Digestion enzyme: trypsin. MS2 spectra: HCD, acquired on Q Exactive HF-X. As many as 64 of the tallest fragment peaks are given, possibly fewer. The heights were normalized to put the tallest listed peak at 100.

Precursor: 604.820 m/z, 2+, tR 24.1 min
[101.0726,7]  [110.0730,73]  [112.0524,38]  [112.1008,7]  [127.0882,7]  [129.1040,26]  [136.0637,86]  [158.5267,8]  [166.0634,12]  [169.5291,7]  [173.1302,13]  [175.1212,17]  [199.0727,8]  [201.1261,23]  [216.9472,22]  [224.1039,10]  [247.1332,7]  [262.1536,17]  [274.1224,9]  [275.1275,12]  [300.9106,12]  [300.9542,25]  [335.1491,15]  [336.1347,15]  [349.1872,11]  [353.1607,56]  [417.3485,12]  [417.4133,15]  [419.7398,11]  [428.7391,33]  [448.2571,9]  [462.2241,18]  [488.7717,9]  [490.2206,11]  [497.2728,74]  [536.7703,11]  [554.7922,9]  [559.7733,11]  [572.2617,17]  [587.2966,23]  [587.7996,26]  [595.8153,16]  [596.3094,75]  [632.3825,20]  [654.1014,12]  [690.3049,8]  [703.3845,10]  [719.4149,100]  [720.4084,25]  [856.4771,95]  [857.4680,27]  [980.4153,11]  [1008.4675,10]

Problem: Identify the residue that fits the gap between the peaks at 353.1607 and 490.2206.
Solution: The observed gap, 137.0599, agrees with the residue mass of histidine (H), 137.0589.

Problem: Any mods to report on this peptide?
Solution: No.

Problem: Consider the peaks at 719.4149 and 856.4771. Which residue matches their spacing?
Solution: Observed difference: 137.0622. Matching residue: histidine (H). Residue mass: 137.0589.

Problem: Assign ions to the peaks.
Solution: 175.12 y1 +R | 262.15 y2 +S | 349.19 y3 +S | 448.26 y4 +V | 632.38 y6 +AI | 719.41 y7 +S | 856.48 y8 +H | 428.74 y8++ | 497.27 y9++ +H | 353.16 b3 +TNH | 490.22 b4 +H | 419.74 y8-H2O++ | 199.07 b2-NH3 | 335.15 b3-H2O | 336.13 b3-NH3 | 462.22 a4 | 595.82 p-H2O++ | 596.31 p-NH3++ | 247.13 int. HH-CO | 275.13 int. HH | 110.07 imm(H)

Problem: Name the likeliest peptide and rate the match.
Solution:
1. TNHHSAIVSSR | 99%

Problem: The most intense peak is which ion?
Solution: Identity of m/z 719.4149: y7 - the last 7 residues (SAIVSSR), charge 1+.

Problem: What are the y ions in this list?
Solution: y1, y2, y3, y4, y6, y7, y8 and y9.